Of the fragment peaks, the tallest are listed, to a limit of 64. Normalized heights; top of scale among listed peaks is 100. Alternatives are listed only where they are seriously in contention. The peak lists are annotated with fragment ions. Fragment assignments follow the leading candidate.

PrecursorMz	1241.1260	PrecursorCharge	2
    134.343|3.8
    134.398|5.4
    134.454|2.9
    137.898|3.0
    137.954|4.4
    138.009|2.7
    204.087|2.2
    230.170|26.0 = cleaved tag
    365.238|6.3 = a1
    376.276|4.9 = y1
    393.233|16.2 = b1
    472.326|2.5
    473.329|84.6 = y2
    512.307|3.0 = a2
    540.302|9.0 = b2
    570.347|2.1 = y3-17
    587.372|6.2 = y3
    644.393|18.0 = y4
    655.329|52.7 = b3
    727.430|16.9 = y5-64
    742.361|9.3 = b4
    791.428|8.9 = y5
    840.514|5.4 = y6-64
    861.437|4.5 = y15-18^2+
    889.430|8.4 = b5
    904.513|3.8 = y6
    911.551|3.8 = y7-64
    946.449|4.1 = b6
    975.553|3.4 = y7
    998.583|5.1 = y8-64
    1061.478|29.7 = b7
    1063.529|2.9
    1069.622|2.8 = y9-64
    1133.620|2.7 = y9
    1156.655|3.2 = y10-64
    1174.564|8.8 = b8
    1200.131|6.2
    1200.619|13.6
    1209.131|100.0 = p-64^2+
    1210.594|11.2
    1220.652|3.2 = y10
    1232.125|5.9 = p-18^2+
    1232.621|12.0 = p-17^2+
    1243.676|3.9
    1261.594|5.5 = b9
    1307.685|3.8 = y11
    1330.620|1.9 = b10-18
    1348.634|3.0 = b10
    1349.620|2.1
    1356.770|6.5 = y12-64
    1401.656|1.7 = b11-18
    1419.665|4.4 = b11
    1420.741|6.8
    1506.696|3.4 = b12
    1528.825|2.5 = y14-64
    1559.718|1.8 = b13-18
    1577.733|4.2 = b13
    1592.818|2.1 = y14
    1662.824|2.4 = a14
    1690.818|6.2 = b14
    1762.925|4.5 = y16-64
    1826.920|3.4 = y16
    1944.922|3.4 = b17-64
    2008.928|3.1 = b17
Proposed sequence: (tmt)-YFDSFGDLSSASAIM(ox)GNPK(tmt) (99%)
Mods: a TMT 6/10/11-plex tag on the N-terminus, oxidation on M15 and a TMT 6/10/11-plex tag on K19 | Calculated mass: 2480.2299 Da | Precursor error: +3.0 ppm | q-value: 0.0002

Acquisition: Organism of origin: Rattus norvegicus. Sample conditions: material: adenohypophysis; multiplexed conditions: negative control and GnRH (gonadorelin) treated. Digestion enzyme: trypsin. The spectra come from Q Exactive HF, and fragmentation was by HCD.